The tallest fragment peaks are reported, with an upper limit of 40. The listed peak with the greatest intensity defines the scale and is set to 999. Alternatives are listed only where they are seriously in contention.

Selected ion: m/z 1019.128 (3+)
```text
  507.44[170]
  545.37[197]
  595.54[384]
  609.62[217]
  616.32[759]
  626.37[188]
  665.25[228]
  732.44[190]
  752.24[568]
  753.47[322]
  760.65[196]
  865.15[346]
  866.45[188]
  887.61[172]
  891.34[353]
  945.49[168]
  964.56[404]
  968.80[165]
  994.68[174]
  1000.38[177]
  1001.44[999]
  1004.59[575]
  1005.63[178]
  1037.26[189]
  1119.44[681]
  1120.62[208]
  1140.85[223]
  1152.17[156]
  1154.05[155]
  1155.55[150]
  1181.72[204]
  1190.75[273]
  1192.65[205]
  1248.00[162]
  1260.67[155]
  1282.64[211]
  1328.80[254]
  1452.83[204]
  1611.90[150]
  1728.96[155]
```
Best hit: ESLADVSDSERYVFEHADIC(+57.02)DAPAMAR via the M+1 peak [30%]; ESLADVSDSER(+0.98)YVFEHADIC(+57.02)DAPAMAR [5%]
Either deamidation, or the instrument picked a heavier isotope.
Matched peaks under the best match:
545.37: y5
595.54: b11++
616.32: y6
891.34: y8
968.80: b17++
1004.59: y9
1005.63: y9 isotope
1119.44: y10
1120.62: y10 isotope
1190.75: y11

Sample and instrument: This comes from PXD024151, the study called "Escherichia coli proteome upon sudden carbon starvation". The biological source of the sample is Escherichia coli. Sample conditions: material: cells. enzyme=trypsin. Instrument: LTQ Orbitrap Elite; fragmentation: CID. Fragments were measured at unit resolution, so match them within 0.5 m/z.